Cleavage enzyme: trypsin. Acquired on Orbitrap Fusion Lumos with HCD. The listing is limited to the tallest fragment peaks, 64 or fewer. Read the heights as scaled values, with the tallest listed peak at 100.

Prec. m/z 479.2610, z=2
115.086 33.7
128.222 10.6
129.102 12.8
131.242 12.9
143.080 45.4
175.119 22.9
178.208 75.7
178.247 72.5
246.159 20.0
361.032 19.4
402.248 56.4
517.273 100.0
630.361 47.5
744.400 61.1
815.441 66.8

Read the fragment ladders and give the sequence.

For precursor m/z 479.2610 and charge 2+: neutral mass 956.507 Da.

Start at 19.018 (water plus a proton) and follow the y series from the C-terminus:
y1 175.119: +156.101 = R
y2 246.159: +71.040 = A
y? 402.248: +156.089 = a gap consistent with R, or G + V
y? 517.273: +115.025 = D
y? 630.361: +113.088 = L/I
y? 744.400: +114.039 = N
y? 815.441: +71.041 = A
Taking the last y ion from MH+ leaves 142.07 = a gap consistent with A + A

The steps fix [142.07 Da]ANLD[156.089 Da]AR, where a mass stands for residues that they leave open. Any L could be I.

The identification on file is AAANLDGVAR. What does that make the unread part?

The gap of 142.07 is AA, calculated 142.074.
The gap of 156.089 is GV, calculated 156.090.
Its calculated mass is 956.504 Da, and the precursor gives 956.507.

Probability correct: 99%
Peak annotations:
ion	m/z
a2	115.086
b2	143.080
y1	175.119
y2	246.159
y4	402.248
y5	517.273
y6	630.361
y7	744.400
y8	815.441